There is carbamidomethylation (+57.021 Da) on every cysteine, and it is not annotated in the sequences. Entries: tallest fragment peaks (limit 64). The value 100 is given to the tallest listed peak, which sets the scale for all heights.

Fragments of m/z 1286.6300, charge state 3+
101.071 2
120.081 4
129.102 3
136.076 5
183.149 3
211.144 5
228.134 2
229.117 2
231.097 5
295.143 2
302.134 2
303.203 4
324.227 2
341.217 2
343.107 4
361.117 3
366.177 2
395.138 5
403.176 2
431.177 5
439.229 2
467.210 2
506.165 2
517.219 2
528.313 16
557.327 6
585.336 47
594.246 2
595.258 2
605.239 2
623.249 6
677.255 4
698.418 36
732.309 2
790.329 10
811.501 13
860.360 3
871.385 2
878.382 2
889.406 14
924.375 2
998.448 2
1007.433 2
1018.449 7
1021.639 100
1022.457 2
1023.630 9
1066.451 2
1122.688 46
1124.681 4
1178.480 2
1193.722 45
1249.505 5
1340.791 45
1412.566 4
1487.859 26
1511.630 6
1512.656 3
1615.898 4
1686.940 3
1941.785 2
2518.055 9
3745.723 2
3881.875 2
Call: GSKDECIVECAYVESDVTEAQFFATPLILGPQGVK
Confidence in the match: 0.99
Mass error: +3.7 ppm
Cleavages seen: 21 of 34
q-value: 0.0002
Source protein: Malate dehydrogenase (Mdh2b, Q8T412)
Protein positions: 271-305
Measured neutral mass: 3856.868 Da
Stretches of unproven order: G1-E5, E14-E19, P26-L27, P31-Q32, G33-K35
Peaks accounted for:
101.071 2 imm. Q
120.081 4 imm. F
129.102 3 y1-H2O
136.076 5 imm. Y
183.149 3 PL-CO internal
211.144 5 PL internal
228.134 2 ?
229.117 2 VE internal
231.097 5 TE internal
295.143 2 FF internal
302.134 2 SDV internal
303.203 4 y3
324.227 2 PLI internal
341.217 2 ?
343.107 4 ECA-H2O internal
361.117 3 ECA internal
366.177 2 FFA internal
395.138 5 CAY internal
403.176 2 ?
431.177 5 VESD internal
439.229 2 ?
467.210 2 ?
506.165 2 ?
517.219 2 b5
528.313 16 y5
557.327 6 ?
585.336 47 y6
594.246 2 ?
595.258 2 ?
605.239 2 ?
623.249 6 ?
677.255 4 b6
698.418 36 y7
732.309 2 ?
790.329 10 b7
811.501 13 y8
860.360 3 ?
871.385 2 b8-H2O
878.382 2 ?
889.406 14 b8
924.375 2 ?
998.448 2 ?
1007.433 2 ?
1018.449 7 b9
1021.639 100 y10
1022.457 2 ?
1023.630 9 ?
1066.451 2 ?
1122.688 46 y11
1124.681 4 ?
1178.480 2 b10
1193.722 45 y12
1249.505 5 b11
1340.791 45 y13
1412.566 4 b12
1487.859 26 y14
1511.630 6 b13
1512.656 3 ?
1615.898 4 y15
1686.940 3 y16
1941.785 2 ?
2518.055 9 b22
3745.723 2 ?
3881.875 2 ?

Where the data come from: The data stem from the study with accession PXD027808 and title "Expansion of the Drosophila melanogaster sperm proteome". The material is from Drosophila melanogaster. Recorded for this sample: strain: w1118; material: sperm from seminal vesicles; time: 7 days old; medium: cornmeal medium. Peptides were generated by digestion with trypsin. Acquired on Q Exactive.